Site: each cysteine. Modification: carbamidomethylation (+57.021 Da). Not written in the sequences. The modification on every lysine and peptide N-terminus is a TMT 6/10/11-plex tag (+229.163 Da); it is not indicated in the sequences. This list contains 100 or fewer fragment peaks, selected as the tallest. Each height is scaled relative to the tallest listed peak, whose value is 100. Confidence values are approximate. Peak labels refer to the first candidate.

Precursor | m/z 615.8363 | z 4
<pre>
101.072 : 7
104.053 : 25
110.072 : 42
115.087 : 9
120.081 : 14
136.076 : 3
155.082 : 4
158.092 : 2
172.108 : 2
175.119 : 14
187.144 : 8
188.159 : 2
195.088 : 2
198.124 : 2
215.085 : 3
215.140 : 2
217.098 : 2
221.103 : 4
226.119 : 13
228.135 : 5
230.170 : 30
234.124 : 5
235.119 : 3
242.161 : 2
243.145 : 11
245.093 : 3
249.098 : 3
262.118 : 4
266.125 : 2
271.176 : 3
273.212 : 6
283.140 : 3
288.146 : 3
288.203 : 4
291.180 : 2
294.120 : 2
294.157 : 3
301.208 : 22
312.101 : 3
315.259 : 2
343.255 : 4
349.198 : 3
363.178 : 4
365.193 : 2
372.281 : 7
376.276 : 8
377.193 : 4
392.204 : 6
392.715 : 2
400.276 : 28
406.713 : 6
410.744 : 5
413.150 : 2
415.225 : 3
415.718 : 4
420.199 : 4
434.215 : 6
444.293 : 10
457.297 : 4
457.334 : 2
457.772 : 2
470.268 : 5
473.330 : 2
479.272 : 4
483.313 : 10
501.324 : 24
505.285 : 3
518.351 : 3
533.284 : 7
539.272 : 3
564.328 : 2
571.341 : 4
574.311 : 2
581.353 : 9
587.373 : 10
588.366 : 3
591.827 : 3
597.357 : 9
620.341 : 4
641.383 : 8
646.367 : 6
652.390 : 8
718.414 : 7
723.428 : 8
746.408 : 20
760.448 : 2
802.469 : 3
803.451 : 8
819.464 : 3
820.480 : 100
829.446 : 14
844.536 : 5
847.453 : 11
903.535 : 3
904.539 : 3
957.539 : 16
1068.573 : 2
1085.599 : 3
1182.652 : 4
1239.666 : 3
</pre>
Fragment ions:
175.119: y(1) +R
288.203: y(2) +L
444.293: y(4) +GV
581.353: y(5) +H
291.180: y(5)^2+
652.390: y(6) +A
723.428: y(7) +A
820.480: y(8) +P
410.744: y(8)^2+
957.539: y(9) +H
479.272: y(9)^2+
1085.599: y(10) +Q
1182.652: y(11) +P
591.827: y(11)^2+
1239.666: y(12) +G
620.341: y(12)^2+
301.208: b(1) +A
400.276: b(2) +V
501.324: b(3) +T
746.408: b(5) +NM
847.453: b(6) +T
158.092: y(1)-NH3
271.176: y(2)-NH3
564.328: y(5)-NH3
803.451: y(8)-NH3
1068.573: y(10)-NH3
483.313: b(3)-H2O
597.357: b(4)-H2O
829.446: b(6)-H2O
273.212: a(1)
372.281: a(2)
473.330: a(3)
718.414: a(5)
819.464: a(6)
155.082: internal GP
187.144: internal TL-CO
195.088: internal HG
198.124: internal PQ-CO
215.140: internal TL
226.119: internal PQ
228.135: internal LN
234.124: internal NF-CO
235.119: internal HP
262.118: internal NF
266.125: internal QH
283.140: internal GPQ
294.157: internal HGV
363.178: internal PQH
365.193: internal AHGV
377.193: internal HPAA
420.199: internal GPQH
434.215: internal QHPA
533.284: internal PAAHGV
101.072: immonium Q
104.053: immonium M
110.072: immonium H
120.081: immonium F
230.170: cleaved tag
Best hit: AVTNMTLNFGPQHPAAHGVLR
Match probability: 0.99
Modified residues: only the fixed ones
Theoretical neutral mass: 2459.3059 Da
Share of listed intensity explained: 78%
Bonds covered: 16 of 20
Taxon: Mus musculus
Residues whose order the peaks leave open: N4-M5, L7-F9, G18-V19

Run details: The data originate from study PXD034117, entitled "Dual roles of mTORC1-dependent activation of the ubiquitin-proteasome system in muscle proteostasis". This sample is of Mus musculus origin. Experimental condition: material: skeletal muscle. The digestion used trypsin. Acquired on Q Exactive HF.